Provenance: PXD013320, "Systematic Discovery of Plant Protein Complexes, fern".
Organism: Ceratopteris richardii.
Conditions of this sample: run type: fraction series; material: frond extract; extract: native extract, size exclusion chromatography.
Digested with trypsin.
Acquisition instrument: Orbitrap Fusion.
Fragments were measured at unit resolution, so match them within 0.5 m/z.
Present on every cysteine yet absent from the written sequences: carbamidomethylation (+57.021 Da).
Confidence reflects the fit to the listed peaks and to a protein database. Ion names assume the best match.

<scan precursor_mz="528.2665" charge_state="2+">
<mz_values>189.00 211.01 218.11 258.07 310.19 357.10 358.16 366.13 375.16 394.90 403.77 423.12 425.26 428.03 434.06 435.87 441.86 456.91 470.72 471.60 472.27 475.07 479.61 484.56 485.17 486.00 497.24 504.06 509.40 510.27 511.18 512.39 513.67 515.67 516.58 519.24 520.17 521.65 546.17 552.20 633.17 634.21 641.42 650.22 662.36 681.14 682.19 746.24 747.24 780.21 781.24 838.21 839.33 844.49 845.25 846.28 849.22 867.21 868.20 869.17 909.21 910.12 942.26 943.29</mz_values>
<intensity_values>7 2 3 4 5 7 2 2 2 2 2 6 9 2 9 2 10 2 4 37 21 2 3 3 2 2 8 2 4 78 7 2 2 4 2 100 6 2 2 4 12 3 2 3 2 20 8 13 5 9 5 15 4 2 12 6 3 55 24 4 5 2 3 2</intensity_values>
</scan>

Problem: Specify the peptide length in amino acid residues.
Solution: A total of 9 residues.

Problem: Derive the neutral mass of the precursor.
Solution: In daltons, 1054.518, from (m/z − 1.00728) × 2.

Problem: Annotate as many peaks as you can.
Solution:
mz,ion
423.12,y3
552.20,y4
681.14,y5
780.21,y6
867.21,y7
434.06,y7^2
189.00,b2
375.16,b4
504.06,b5
633.17,b6
909.21,b8
849.22,y7-H2O
425.26,y7-H2O^2
258.07,b3-H2O
357.10,b4-H2O
519.24,parent-H2O^2
358.16,b4-H2O+i
634.21,b6+i
682.19,y5+i
781.24,y6+i
868.20,y7+i
910.12,b8+i

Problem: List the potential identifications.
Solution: STSVEEYLK
Posterior probability: 98%